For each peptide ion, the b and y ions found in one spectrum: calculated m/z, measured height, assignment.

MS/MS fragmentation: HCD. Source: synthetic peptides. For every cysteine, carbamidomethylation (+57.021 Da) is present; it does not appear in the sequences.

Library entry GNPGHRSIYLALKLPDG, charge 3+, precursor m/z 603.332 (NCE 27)
mz 172.072 abund 421 = b2
mz 288.119 abund 1000 = y3
mz 401.203 abund 263 = y4
mz 410.215 abund 316 = b8++
mz 491.746 abund 526 = b9++
mz 495.287 abund 105 = y9++
mz 529.298 abund 263 = y5
mz 548.288 abund 368 = b10++
mz 583.807 abund 368 = b11++
mz 640.349 abund 211 = b12++
mz 642.382 abund 368 = y6
mz 673.396 abund 53 = y12++
mz 704.396 abund 211 = b13++
mz 713.419 abund 526 = y7
mz 741.925 abund 158 = y13++
mz 760.938 abund 421 = b14++
mz 770.436 abund 263 = y14++
mz 818.962 abund 1000 = y15++
mz 826.503 abund 158 = y8
mz 982.485 abund 105 = b9
mz 989.567 abund 105 = y9

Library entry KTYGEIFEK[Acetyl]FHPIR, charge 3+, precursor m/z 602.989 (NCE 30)
mz 175.119 abund 210 = y1
mz 230.150 abund 120 = b2
mz 261.661 abund 80 = y4++
mz 288.203 abund 20 = y2
mz 335.195 abund 20 = y5++
mz 385.256 abund 1000 = y3
mz 393.213 abund 20 = b3
mz 420.248 abund 110 = y6++
mz 484.769 abund 70 = y7++
mz 522.315 abund 470 = y4
mz 558.303 abund 220 = y8++
mz 569.793 abund 20 = b9++
mz 579.277 abund 50 = b5
mz 614.846 abund 160 = y9++
mz 669.383 abund 370 = y5
mz 679.367 abund 80 = y10++
mz 692.361 abund 110 = b6
mz 707.878 abund 400 = y11++
mz 711.856 abund 60 = b11++
mz 789.409 abund 580 = y12++
mz 839.489 abund 280 = y6
mz 839.933 abund 590 = y13++
mz 968.531 abund 250 = y7
mz 1115.600 abund 330 = y8
mz 1138.578 abund 50 = b9
mz 1228.684 abund 80 = y9
mz 1285.646 abund 50 = b10
mz 1357.726 abund 20 = y10
mz 1414.748 abund 50 = y11

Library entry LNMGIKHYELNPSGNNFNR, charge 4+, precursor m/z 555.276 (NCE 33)
mz 175.119 abund 240 = y1
mz 228.134 abund 450 = b2
mz 289.162 abund 260 = y2
mz 359.175 abund 20 = b3
mz 416.196 abund 70 = b4
mz 436.230 abund 400 = y3
mz 453.215 abund 70 = y8++
mz 479.252 abund 50 = b8++
mz 529.280 abund 40 = b5
mz 543.774 abund 340 = b9++
mz 550.273 abund 460 = y4
mz 600.316 abund 230 = b10++
mz 631.300 abund 30 = y11++
mz 657.337 abund 860 = b11++
mz 664.316 abund 260 = y5
mz 702.338 abund 30 = y18+++
mz 705.864 abund 30 = b12++
mz 721.338 abund 1000 = y6
mz 749.380 abund 40 = b13++
mz 777.890 abund 30 = b14++
mz 808.370 abund 120 = y7
mz 834.912 abund 30 = b15++
mz 905.422 abund 60 = y8
mz 957.497 abund 40 = b8
mz 1086.540 abund 130 = b9
mz 1199.624 abund 30 = b10
mz 1313.667 abund 40 = b11